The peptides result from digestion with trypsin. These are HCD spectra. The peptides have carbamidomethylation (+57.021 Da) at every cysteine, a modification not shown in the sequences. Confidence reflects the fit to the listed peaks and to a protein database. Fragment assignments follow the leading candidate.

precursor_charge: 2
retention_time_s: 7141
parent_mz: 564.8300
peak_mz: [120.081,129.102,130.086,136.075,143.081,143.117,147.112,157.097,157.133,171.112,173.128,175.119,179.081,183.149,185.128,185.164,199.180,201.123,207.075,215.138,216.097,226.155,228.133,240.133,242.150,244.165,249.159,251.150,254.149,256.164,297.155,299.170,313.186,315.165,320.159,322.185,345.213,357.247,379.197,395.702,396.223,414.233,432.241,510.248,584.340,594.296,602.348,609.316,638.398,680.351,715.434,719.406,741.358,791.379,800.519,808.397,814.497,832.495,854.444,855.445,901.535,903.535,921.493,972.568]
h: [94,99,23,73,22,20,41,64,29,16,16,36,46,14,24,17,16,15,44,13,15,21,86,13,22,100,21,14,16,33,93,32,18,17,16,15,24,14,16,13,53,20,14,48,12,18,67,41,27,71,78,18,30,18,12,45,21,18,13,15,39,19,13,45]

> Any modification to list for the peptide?
Yes. To be listed: carbamylation on the N-terminus.

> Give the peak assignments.
* 129.102 = a(1)
* 130.086 = y(1)-NH3
* 143.117 = internal-LG-CO
* 147.112 = y(1)
* 157.097 = b(1)
* 171.112 = internal-LG
* 173.128 = internal-IS-CO
* 201.123 = internal-IS
* 226.155 = y(2)-H2O
* 228.133 = b(2)
* 244.165 = y(2)
* 297.155 = b(3)-H2O
* 315.165 = b(3)
* 345.213 = y(3)
* 396.223 = b(4)-H2O
* 414.233 = b(4)
* 432.241 = y(4)
* 584.340 = b(6)
* 602.348 = y(6)
* 715.434 = y(7)
* 814.497 = y(8)
* 901.535 = y(9)
* 972.568 = y(10)

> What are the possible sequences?
(carb)-IASVLGISTPK - 0.99

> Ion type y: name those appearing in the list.
y1, y2, y3, y4, y6, y7, y8, y9 and y10.

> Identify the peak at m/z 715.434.
m/z 715.434 corresponds to y(7), i.e. the last 7 residues (LGISTPK), charge 1+.

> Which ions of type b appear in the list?
b1, b2, b3, b4 and b6.